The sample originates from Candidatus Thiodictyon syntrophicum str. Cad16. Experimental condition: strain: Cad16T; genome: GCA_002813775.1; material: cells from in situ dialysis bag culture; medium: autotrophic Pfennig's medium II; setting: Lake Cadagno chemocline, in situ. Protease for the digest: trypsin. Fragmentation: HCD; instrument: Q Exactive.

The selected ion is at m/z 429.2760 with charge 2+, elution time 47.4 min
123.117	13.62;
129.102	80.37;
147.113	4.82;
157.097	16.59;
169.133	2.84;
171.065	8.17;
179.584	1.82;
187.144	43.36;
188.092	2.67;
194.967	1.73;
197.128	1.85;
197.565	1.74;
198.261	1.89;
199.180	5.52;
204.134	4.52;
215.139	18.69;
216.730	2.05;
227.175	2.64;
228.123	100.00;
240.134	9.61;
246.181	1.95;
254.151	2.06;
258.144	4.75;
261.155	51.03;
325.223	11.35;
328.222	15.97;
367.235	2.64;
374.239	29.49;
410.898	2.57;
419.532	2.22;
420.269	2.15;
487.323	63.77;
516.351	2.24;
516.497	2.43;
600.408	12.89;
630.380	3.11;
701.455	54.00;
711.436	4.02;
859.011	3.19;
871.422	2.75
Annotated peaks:
m/z 147.113: y1
m/z 204.134: y2
m/z 261.155: y3
m/z 374.239: y4
m/z 487.323: y5
m/z 600.408: y6
m/z 701.455: y7
m/z 157.097: b2
m/z 258.144: b3
m/z 711.436: b8
m/z 240.134: b3-H2O
m/z 129.102: a2
m/z 420.269: p-H2O^2
m/z 187.144: internal-TI-CO
m/z 197.128: internal-TI-H2O
m/z 199.180: internal-IL-CO
m/z 215.139: internal-TI
m/z 227.175: internal-IL
m/z 328.222: internal-TIL
First choice: GVTILIGGK
Probability correct: 99%
Other contenders: n/a
Monoisotopic mass: 856.5382 Da
Precursor mass error: -0.9 ppm
Intensity explained: 71%
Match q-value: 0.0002
From protein: Dissimilatory-type sulfite reductase subunit alpha (THSYN_22545, A0A2K8UCY6)
Species: Candidatus Thiodictyon
Observed mass: 856.537 Da
Order not fixed by the main ion series: G1-V2